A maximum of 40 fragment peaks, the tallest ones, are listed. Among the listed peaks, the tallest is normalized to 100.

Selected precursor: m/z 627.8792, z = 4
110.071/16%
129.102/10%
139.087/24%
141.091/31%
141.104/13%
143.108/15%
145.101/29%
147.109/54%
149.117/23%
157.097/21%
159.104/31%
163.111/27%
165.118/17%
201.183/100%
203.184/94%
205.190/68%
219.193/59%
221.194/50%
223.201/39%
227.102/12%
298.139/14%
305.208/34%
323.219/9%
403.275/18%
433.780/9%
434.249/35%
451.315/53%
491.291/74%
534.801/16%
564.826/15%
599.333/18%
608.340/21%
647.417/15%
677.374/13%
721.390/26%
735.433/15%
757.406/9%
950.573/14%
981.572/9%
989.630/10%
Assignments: b3++ at 491.291 | y1+ at 451.315 | b1+ at 434.249 | b7++ at 721.390 | b5++ at 608.340 | b5-H2O++ at 599.333 | b4++ at 564.826 | y6++ at 647.417 | internal PEA at 298.139 | b3+ at 981.572 | b2++ at 433.780
Proposed peptides:
1. (+304.21)-EK(+304.21)DFSPEALK(+304.21)K(+304.21) [very high]
Monoisotopic mass: 2507.5034 Da | Error: -6.3 ppm | Intensity explained: 25% | Taxon: Capra hircus

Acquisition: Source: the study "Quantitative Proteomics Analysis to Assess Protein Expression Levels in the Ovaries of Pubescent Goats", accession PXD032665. Origin (species): Capra hircus. Conditions of this sample: strain: Anhui white goat; material: ovary; itraq mix: prepubertal and pubertal ovaries. Protease for the digest: trypsin. Data were collected on Q Exactive HF.